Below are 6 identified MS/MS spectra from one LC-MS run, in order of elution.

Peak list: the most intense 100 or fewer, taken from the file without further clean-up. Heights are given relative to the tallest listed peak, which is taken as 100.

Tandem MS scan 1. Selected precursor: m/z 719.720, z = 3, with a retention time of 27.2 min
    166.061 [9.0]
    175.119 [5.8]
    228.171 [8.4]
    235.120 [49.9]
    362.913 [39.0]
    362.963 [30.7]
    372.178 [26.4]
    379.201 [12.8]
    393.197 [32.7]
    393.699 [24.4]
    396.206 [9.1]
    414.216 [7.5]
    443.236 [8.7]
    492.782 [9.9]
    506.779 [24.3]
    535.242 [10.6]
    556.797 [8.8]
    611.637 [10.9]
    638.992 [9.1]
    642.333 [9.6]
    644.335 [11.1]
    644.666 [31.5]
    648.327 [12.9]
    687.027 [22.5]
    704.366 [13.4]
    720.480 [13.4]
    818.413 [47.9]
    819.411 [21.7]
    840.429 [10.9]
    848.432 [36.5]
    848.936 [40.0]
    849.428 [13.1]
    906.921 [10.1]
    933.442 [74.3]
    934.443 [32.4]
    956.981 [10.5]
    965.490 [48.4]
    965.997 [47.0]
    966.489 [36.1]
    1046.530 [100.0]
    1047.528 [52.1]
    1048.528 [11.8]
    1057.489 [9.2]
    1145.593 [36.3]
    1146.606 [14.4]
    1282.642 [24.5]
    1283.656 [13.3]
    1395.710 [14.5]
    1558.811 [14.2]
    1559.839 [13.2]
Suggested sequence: VKPHHYIHVLDNNTNVTR
Chance of being right: 99%
Chemical formula: C95H149N31O27 | Monoisotopic mass: 2156.1239 Da | Intensity explained: 66% | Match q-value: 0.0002 | Order not fixed by the main ion series: V1-K2, P3-H4, Y6-I7, N13-T17
Ions assigned: y1 175.119, b2 228.171, internal PH 235.120, internal PHH 372.178, internal HYI 414.216, b8++ 506.779, internal PHHY 535.242, internal PHHYI 648.327, y6 704.366, y7 818.413, y7 iso1 819.411, y14++ 848.432, y14++ iso1 848.936, y8 933.442, y8 iso1 934.443, y16-NH3++ 956.981, y16++ 965.490, y16++ iso1 965.997, y9 1046.530, y9 iso1 1047.528, y9 iso2 1048.528, y10 1145.593, y10 iso1 1146.606, y11 1282.642, y11 iso1 1283.656, y13 1558.811

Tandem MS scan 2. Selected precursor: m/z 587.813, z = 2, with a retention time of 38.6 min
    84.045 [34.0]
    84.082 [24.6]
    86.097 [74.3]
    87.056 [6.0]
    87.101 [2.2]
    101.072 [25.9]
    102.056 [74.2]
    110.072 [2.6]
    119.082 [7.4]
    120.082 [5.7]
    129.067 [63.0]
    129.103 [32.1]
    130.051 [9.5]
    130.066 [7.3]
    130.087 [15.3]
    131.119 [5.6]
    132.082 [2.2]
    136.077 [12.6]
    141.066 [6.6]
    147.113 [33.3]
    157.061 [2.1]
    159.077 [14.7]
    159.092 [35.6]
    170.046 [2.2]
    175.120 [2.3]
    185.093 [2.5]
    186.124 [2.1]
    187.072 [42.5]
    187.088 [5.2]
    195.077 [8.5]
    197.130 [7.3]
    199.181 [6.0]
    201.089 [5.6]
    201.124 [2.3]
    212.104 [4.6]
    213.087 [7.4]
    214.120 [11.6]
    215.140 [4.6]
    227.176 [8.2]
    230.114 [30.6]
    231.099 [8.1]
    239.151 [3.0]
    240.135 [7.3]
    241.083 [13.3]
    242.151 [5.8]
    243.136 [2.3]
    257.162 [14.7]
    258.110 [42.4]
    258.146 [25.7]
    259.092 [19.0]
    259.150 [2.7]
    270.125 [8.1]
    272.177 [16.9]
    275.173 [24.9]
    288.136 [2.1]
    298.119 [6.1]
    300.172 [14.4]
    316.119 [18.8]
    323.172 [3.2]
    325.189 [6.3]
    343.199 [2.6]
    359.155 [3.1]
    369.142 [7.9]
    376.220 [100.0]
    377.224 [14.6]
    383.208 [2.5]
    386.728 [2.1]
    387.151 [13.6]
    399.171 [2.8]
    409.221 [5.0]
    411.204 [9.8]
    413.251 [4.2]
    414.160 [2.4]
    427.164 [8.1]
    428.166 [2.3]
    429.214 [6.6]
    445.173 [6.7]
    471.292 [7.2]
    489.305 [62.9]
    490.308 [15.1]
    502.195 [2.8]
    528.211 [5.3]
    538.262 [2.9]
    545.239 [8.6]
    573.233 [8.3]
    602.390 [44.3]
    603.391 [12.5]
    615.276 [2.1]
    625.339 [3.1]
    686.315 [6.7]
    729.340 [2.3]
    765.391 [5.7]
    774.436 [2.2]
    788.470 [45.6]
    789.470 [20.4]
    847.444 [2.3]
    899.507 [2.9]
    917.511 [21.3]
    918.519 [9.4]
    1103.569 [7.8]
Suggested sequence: AGEEWIITQK
Chance of being right: 99%
Chemical formula: C53H83N13O17 | Monoisotopic mass: 1173.6030 Da | Intensity explained: 84% | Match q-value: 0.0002 | Order not fixed by the main ion series: none
Ions assigned: immonium E-H2O 84.045, immonium K-NH3 84.082, immonium L/I 86.097, immonium L/I iso1 87.101, a2 101.072, immonium E 102.056, b2 129.067, y1-H2O 129.103, y1-NH3 130.087, y1 147.113, internal GE-CO 159.077, immonium W 159.092, internal GE 187.072, internal IT-H2O 197.130, internal II-CO 199.181, internal IT 215.140, internal II 227.176, a3 230.114, internal EE-CO 231.099, internal EE-H2O 241.083, y2-H2O 257.162, b3 258.110, y2-NH3 258.146, internal EE 259.092, y2-NH3 iso1 259.150, internal WI-CO 272.177, y2 275.173, internal WI 300.172, internal ITQ-H2O 325.189, internal ITQ 343.199, a4 359.155, b4-H2O 369.142, y3 376.220, y3 iso1 377.224, b4 387.151, internal EWI-H2O 411.204, internal EEW-H2O 427.164, internal EEW-H2O iso1 428.166, internal EWI 429.214, internal EEW 445.173, y4-H2O 471.292, y4 489.305, y4 iso1 490.308, internal GEEW 502.195, a5 545.239, b5 573.233, y5 602.390, y5 iso1 603.391, b6 686.315, y6 788.470, y6 iso1 789.470, y7-H2O 899.507, y7 917.511, y7 iso1 918.519, y9 1103.569

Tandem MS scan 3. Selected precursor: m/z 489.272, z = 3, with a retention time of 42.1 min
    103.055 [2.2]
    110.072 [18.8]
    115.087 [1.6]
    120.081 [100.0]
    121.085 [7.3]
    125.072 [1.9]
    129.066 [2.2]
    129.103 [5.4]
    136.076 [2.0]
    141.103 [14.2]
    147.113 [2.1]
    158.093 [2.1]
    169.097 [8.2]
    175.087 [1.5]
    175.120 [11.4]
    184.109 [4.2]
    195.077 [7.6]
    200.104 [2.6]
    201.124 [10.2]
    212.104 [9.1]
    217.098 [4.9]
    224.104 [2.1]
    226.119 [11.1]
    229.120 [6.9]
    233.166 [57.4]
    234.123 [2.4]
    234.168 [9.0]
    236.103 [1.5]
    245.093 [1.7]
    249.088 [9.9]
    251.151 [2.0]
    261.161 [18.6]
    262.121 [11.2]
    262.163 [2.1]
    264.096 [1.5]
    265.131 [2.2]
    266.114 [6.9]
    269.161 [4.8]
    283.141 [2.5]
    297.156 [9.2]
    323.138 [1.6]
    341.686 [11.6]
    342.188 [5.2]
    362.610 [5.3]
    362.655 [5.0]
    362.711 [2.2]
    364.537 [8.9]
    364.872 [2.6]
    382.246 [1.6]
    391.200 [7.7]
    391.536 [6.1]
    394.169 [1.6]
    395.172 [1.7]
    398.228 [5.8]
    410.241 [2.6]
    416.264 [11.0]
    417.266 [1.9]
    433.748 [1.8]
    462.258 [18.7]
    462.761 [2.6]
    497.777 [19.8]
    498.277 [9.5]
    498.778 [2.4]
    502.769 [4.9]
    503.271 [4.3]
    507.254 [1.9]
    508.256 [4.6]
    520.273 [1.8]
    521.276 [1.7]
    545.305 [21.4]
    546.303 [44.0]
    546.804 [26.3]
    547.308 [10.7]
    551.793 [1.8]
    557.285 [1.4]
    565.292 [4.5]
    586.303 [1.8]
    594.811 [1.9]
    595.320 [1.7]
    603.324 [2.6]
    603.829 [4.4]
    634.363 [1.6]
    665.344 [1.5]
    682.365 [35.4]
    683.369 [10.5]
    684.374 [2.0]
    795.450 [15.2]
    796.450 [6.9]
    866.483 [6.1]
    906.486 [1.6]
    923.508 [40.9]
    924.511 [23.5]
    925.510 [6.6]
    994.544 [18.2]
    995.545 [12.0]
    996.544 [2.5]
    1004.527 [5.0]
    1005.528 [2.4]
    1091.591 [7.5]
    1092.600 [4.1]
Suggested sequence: LFNPAGALHEQLR
Chance of being right: 99%
Chemical formula: C66H104N20O18 | Monoisotopic mass: 1464.7837 Da | Intensity explained: 83% | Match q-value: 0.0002 | Order not fixed by the main ion series: L1-F2, Q11-L12
Ions assigned: immonium H 110.072, immonium F 120.081, immonium F iso1 121.085, internal AG 129.066, internal PA-CO 141.103, y1-NH3 158.093, internal PA 169.097, y1 175.120, internal NP-CO 184.109, internal AGA 200.104, internal NP 212.104, internal PAG 226.119, a2 233.166, internal FN-CO 234.123, a2 iso1 234.168, internal LH 251.151, b2 261.161, internal FN 262.121, b2 iso1 262.163, internal NPA 283.141, internal PAGA 297.156, y5++ 341.686, y5++ iso1 342.188, y10+++ 364.537, y10+++ iso1 364.872, internal HEQ 395.172, y6++ 398.228, internal PAGAL 410.241, y3 416.264, y3 iso1 417.266, y7++ 433.748, y8++ 462.258, y8++ iso1 462.761, y9++ 497.777, y9++ iso1 498.277, y9++ iso2 498.778, internal LHEQ 508.256, y4 545.305, y10++ 546.303, y10++ iso1 546.804, y10++ iso2 547.308, y11-NH3++ 594.811, y11++ 603.324, y5-NH3 665.344, y5 682.365, y5 iso1 683.369, y5 iso2 684.374, y6 795.450, y6 iso1 796.450, y7 866.483, y8-NH3 906.486, y8 923.508, y8 iso1 924.511, y8 iso2 925.510, y9 994.544, y9 iso1 995.545, y9 iso2 996.544, y10 1091.591, y10 iso1 1092.600

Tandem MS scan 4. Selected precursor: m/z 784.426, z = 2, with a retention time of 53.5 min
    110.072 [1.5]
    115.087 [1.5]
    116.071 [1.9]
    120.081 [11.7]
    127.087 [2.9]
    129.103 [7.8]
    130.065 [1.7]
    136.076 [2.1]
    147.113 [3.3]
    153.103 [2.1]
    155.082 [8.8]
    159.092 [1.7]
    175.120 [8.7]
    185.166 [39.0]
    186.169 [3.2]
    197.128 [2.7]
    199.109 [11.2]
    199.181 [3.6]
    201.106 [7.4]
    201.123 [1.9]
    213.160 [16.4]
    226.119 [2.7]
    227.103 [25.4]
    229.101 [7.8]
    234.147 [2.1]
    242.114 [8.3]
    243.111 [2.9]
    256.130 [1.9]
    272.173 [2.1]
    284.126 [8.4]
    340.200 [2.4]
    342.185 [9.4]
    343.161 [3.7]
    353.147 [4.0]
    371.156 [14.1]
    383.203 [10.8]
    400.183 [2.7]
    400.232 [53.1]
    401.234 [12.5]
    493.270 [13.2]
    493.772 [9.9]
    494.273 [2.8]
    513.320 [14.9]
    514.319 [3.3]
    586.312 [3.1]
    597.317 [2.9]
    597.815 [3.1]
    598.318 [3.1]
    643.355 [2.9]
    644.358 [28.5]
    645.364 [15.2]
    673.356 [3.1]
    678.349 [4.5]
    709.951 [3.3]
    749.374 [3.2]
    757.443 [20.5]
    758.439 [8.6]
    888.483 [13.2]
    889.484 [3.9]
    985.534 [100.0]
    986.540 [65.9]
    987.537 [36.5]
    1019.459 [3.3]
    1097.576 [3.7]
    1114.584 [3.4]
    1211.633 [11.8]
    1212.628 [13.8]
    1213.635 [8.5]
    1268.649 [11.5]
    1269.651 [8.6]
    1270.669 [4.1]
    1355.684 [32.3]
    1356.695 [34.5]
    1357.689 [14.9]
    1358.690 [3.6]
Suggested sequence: LVSGPEPMIMIPQR
Chance of being right: 99%
Chemical formula: C69H118N18O19S2 | Monoisotopic mass: 1566.8262 Da | Intensity explained: 88% | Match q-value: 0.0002 | Order not fixed by the main ion series: L1-V2, P12-Q13
Ions assigned: internal GP-CO 127.087, internal GP 155.082, y1 175.120, a2 185.166, a2 iso1 186.169, internal PE-CO 199.109, internal PM-CO 201.106, b2 213.160, internal PQ 226.119, internal PE 227.103, internal PM 229.101, internal SGP 242.114, internal GPE 284.126, internal PMI 342.185, internal SGPE 371.156, y3-NH3 383.203, y3 400.232, y3 iso1 401.234, y8++ 493.270, y8++ iso1 493.772, y8++ iso2 494.273, y4 513.320, y4 iso1 514.319, internal PMIMI 586.312, y10-H2O++ 597.317, y10-NH3++ 597.815, y10-NH3++ iso1 598.318, y5 644.358, y5 iso1 645.364, y12++ 678.349, y6 757.443, y7 888.483, y7 iso1 889.484, y8 985.534, y8 iso1 986.540, y8 iso2 987.537, y9 1114.584, y10 1211.633, y10 iso1 1212.628, y10 iso2 1213.635, y11 1268.649, y11 iso1 1269.651, y12 1355.684, y12 iso1 1356.695, y12 iso2 1357.689, y12 iso3 1358.690

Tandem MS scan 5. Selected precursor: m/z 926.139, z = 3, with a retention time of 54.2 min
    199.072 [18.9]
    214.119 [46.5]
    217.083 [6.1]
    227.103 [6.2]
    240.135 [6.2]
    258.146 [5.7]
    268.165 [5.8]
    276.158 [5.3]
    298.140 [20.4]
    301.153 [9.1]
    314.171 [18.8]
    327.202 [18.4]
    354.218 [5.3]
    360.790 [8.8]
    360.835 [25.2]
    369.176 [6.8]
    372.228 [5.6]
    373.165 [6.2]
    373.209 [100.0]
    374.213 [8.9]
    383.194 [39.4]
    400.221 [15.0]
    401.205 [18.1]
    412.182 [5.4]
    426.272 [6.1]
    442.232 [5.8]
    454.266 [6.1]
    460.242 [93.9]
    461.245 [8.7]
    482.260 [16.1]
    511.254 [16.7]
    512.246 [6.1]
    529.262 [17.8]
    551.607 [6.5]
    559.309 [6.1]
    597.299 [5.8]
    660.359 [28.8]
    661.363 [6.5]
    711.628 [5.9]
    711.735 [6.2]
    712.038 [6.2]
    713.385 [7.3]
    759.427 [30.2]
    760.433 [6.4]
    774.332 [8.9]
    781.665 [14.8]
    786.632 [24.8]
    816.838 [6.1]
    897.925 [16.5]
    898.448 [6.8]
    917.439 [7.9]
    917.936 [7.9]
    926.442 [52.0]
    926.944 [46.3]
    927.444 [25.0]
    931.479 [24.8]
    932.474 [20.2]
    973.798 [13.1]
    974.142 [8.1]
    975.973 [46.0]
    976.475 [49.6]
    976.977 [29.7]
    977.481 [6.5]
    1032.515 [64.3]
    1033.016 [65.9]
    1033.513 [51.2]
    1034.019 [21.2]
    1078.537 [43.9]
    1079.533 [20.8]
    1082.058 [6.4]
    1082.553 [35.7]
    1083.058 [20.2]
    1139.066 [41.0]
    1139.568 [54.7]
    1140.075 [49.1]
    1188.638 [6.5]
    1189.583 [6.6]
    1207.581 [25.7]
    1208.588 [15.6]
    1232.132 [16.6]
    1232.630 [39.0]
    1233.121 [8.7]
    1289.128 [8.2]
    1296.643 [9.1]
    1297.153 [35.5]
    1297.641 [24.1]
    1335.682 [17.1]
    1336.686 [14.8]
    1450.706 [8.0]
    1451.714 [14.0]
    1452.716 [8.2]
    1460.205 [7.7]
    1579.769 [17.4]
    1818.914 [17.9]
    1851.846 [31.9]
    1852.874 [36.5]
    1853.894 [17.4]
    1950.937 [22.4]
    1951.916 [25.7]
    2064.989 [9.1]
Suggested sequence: AIESVNVIVGNTEDKEFGDVTVSPEK
Chance of being right: 99%
Chemical formula: C120H194N30O45 | Monoisotopic mass: 2775.3814 Da | Intensity explained: 69% | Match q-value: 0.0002 | Order not fixed by the main ion series: A1-I2, N11-T12, G18-D19, E25-K26
Ions assigned: internal ES-H2O 199.072, internal VN 214.119, internal ES 217.083, internal PE 227.103, y2-H2O 258.146, y2 276.158, internal SVN 301.153, b3 314.171, internal NVI 327.202, y3 373.209, y3 iso1 374.213, b4-H2O 383.194, internal SVNV 400.221, b4 401.205, internal VNVI 426.272, y4-H2O 442.232, y4 460.242, y4 iso1 461.245, b5-H2O 482.260, y5 559.309, y6 660.359, y6 iso1 661.363, b7 713.385, y7 759.427, y7 iso1 760.433, y16++ 897.925, y17-H2O++ 917.439, y17-H2O++ iso1 917.936, y9 931.479, y9 iso1 932.474, y18++ 975.973, y18++ iso1 976.475, y18++ iso2 976.977, y18++ iso3 977.481, y19++ 1032.515, y19++ iso1 1033.016, y19++ iso2 1033.513, y19++ iso3 1034.019, y10 1078.537, y10 iso1 1079.533, y20++ 1082.058, y21++ 1139.066, y21++ iso1 1139.568, y21++ iso2 1140.075, y11-H2O 1189.583, y11 1207.581, y11 iso1 1208.588, y23++ 1232.132, y23++ iso1 1232.630, y23++ iso2 1233.121, y24++ 1296.643, y12 1335.682, y12 iso1 1336.686, y13 1450.706, y13 iso1 1451.714, y13 iso2 1452.716, y14 1579.769, y17 1851.846, y18 1950.937

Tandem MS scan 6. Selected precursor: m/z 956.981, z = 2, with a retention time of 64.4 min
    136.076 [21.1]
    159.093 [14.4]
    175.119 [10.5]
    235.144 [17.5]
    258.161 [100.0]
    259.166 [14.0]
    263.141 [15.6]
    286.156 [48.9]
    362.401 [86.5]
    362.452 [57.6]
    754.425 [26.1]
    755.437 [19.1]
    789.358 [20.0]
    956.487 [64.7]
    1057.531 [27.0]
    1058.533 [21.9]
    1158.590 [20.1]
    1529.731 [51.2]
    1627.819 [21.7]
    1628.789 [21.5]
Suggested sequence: WVVGPDTTTSDLYFGVR
Chance of being right: 90%
Chemical formula: C88H129N21O27 | Monoisotopic mass: 1911.9367 Da | Intensity explained: 45% | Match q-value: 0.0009 | Order not fixed by the main ion series: W1-V2, V3-T7, T9-D11, L12-V16
Ions assigned: immonium Y 136.076, immonium W 159.093, y1 175.119, a2 258.161, a2 iso1 259.166, b2 286.156, y6 754.425, y9 1057.531, y9 iso1 1058.533, y10 1158.590

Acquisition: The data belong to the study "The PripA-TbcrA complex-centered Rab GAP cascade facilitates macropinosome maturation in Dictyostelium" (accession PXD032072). Species of origin: Dictyostelium discoideum. The protease used was trypsin. Instrument: Q Exactive (fragmentation by HCD).